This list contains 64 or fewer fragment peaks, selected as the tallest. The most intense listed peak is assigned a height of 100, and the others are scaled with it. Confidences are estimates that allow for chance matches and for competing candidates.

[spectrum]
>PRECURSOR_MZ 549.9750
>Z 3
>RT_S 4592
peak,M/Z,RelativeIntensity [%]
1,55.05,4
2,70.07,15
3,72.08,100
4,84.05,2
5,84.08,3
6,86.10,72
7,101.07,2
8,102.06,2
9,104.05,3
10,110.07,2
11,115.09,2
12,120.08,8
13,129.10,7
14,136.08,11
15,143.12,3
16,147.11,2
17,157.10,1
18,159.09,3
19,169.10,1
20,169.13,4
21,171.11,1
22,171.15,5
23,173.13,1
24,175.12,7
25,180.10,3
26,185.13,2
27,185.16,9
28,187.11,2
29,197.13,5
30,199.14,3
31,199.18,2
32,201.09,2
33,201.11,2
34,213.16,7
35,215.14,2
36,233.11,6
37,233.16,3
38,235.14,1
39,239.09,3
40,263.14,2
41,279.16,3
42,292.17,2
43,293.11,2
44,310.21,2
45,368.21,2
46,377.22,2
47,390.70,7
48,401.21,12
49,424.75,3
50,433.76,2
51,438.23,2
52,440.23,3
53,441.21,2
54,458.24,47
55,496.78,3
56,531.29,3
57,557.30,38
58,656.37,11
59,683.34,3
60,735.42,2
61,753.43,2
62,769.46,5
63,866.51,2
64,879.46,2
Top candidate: YKVYEPVLVVGPER
Certainty: 99%
Modified residues: none; Elemental formula: C78H122N18O21; Precursor error: -0.0 ppm; Matched intensity: 84%; Bonds covered: 9 of 13; Protein: Small subunit ribosomal protein S16 (CNAG_03780, J9VFY8); Protein's organism: Cryptococcus neoformans; Precursor neutral mass: 1646.903 Da
Identified fragments: 70.07 is imm(P), 72.08 is imm(V), 84.05 is imm(E-H2O), 84.08 is imm(K-NH3), 86.10 is imm(L/I), 102.06 is imm(E), 129.10 is int. VG-CO, 136.08 is imm(Y), 157.10 is int. VG, 169.13 is int. PV-CO, 171.15 is int. VV-CO, 175.12 is y1, 185.16 is int. VL-CO, 197.13 is int. PV, 199.14 is int. VV, 201.11 is y3^2, 213.16 is int. VL, 235.14 is int. VY-CO, 263.14 is int. VY, 279.16 is y5^2, 292.17 is b2, 293.11 is int. YE, 310.21 is int. PVL, 390.70 is b6^2, 401.21 is y3, 440.23 is b7^2, 441.21 is y4-NH3, 458.24 is y4, 496.78 is b8^2, 557.30 is y5, 656.37 is y6, 683.34 is b5, 769.46 is y7, 879.46 is b7

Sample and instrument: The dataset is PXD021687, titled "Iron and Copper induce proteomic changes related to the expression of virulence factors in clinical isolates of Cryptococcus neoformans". The sample under study is from Cryptococcus neoformans VNI. Conditions of this sample: strain: clinical isolate 2807 (VNI); material: cytoplasmic protein extract of yeast cells; medium: minimal medium. Digestion: trypsin. MS/MS acquired on Q Exactive HF.